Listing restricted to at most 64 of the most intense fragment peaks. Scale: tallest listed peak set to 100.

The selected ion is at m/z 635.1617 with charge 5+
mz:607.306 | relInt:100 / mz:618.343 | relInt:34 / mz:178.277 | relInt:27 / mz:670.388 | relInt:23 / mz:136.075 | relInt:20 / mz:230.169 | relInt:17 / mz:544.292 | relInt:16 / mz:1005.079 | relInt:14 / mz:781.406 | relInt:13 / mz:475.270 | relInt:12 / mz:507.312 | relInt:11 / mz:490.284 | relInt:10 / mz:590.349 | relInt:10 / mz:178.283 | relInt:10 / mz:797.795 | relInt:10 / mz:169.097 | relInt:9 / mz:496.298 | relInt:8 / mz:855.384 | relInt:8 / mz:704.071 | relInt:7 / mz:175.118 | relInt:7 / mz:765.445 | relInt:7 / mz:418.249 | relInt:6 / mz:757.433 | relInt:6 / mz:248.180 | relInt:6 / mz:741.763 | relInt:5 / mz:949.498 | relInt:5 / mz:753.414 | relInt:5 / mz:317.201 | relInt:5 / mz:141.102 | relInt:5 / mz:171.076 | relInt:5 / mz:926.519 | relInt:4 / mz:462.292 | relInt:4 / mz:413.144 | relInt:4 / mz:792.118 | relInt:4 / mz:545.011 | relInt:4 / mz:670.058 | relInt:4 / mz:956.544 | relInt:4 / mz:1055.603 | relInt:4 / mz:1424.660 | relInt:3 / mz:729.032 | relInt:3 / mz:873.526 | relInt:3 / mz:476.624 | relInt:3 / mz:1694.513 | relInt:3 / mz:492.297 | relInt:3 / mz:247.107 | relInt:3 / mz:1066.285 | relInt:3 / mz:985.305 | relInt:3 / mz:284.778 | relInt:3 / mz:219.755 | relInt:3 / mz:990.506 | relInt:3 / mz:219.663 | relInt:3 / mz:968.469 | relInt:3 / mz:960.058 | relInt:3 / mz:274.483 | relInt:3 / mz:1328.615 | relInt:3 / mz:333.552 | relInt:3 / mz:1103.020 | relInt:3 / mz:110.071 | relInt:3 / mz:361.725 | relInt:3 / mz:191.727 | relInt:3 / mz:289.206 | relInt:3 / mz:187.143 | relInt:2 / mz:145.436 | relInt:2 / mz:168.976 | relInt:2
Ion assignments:
175.12: y_1
496.30: y_4
956.54: y_12++
1005.08: y_13++
670.39: y_13+++
1055.60: y_14++
704.07: y_14+++
741.76: y_15+++
765.45: y_16+++
797.80: y_17+++
490.28: b_2
618.34: b_3
781.41: b_4
949.50: b_6
462.29: a_2
590.35: a_3
753.41: a_4
110.07: imm. H
136.08: imm. Y
230.17: intact tag
Sequence: [TMT6plex]-PYQYPALTPEQK[TMT6plex]K[TMT6plex]ELSDIAHR - high
Modifications: a TMT 6/10/11-plex tag on the N-terminus, a TMT 6/10/11-plex tag on K12 and a TMT 6/10/11-plex tag on K13 | Formula: C136[13C]12H234N33[15N]3O40 | Calculated monoisotopic mass: 3170.7697 Da | Mass error: +0.8 ppm | Residues the ladder does not order: P1-Y2, E10-D17, I18-H20

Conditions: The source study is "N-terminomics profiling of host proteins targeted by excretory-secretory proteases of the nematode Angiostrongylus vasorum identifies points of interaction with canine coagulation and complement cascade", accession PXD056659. The study covers Canis lupus familiaris and Angiostrongylus vasorum. Sample details: material: serum; health: healthy; tmt channels: Angiostrongylus vasorum ESP-treated and PBS control, 5 dogs each; extract: post-polymer N-terminal peptides (TAILS). The digestion used trypsin. Note that the data were acquired on Orbitrap Fusion Lumos with HCD fragmentation.